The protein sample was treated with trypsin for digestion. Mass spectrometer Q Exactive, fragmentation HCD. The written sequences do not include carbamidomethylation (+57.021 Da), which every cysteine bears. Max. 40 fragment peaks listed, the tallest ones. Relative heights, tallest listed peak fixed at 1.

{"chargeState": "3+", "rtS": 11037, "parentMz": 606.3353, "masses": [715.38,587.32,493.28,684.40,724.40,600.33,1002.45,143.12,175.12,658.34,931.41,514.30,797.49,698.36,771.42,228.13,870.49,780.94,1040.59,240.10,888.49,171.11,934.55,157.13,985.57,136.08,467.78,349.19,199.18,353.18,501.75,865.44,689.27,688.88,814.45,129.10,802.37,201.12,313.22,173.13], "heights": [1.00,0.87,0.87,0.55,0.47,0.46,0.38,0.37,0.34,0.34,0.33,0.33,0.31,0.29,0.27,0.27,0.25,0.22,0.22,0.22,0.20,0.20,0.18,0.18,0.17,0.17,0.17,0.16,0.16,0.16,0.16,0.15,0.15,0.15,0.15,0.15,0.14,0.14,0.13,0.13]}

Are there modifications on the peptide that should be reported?
Modifications to report: none.

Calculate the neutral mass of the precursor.
Result 1815.984 Da; calc: (m/z − 1.00728) × 3.

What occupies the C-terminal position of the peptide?
The residue is arginine (R).

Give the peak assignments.
684.40 = y(6); 724.40 = y(13) 2+; 600.33 = prec-H2O 3+; 143.12 = int LG-CO; 175.12 = y(1); 514.30 = y(4); 797.49 = y(7); 780.94 = y(14) 2+; 240.10 = b(2)-NH3; 171.11 = int LG; 934.55 = y(8); 467.78 = y(8) 2+; 353.18 = b(3)-NH3; 501.75 = b(9)-H2O 2+; 865.44 = b(8)-H2O; 688.88 = y(12) 2+

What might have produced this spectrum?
{"QQIAEEALHLGIPIER": "99%"}
Likely also present: FPSQNDLEAVQGNIQR [z=3] - 587.32 = y(5); 715.38 = y(6); 802.37 = b(7); 814.45 = y(7); 931.41 = b(8); 1002.45 = b(9)